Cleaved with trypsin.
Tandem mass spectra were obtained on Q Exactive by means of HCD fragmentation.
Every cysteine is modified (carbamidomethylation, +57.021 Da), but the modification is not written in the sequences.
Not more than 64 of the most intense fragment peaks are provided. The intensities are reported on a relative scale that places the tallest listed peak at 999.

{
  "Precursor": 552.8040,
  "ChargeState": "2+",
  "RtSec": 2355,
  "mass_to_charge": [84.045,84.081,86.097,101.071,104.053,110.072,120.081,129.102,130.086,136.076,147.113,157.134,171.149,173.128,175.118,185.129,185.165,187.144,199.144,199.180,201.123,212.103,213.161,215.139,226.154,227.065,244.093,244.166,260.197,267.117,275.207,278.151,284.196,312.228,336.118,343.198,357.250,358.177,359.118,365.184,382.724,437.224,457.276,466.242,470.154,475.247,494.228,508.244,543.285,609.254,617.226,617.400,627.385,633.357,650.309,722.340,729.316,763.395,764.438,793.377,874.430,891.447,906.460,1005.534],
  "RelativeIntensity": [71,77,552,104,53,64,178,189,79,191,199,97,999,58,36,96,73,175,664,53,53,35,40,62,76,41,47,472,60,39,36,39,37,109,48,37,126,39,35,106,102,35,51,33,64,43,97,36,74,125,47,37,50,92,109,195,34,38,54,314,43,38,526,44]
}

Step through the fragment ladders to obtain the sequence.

Precursor neutral mass is 1103.593 Da (m/z 552.8040, charge state 2+).

y ions: C-terminus first, starting mass water plus a proton (19.018):
y1 147.113: +128.095 = K
y2 278.151: +131.038 = M
y3 365.184: +87.033 = S
y4 494.228: +129.044 = E
y5 609.254: +115.026 = D
y6 722.340: +113.086 = L/I
y7 793.377: +71.037 = A
y8 906.460: +113.083 = L/I
y9 1005.534: +99.074 = V
From the end of the y ladder to the whole peptide (MH+): 99.07 = V

Start at 1.007 (a proton) and follow the b series from the N-terminus:
b2 199.144: +198.137 = a mass that would fit V + V
b3 312.228: +113.084 = L/I

We match the spectrum to VVLALDESMK, calculated mass 1103.590 Da. The ladders do not distinguish L from I.

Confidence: very strong, 99%
Peak annotations:
y1	147.113
y2	278.151
y3	365.184
y4	494.228
y5	609.254
y6	722.340
y7	793.377
y8	906.460
y9	1005.534
b2	199.144
b3	312.228
y1-H2O	129.102
y1-NH3	130.086
a2	171.149
int. LA-CO	157.134
int. LA	185.129
int. VL-CO	185.165
int. VL	213.161
int. VLA	284.196
E-H2O immonium	84.045
K-NH3 immonium	84.081
L/I immonium	86.097
M immonium	104.053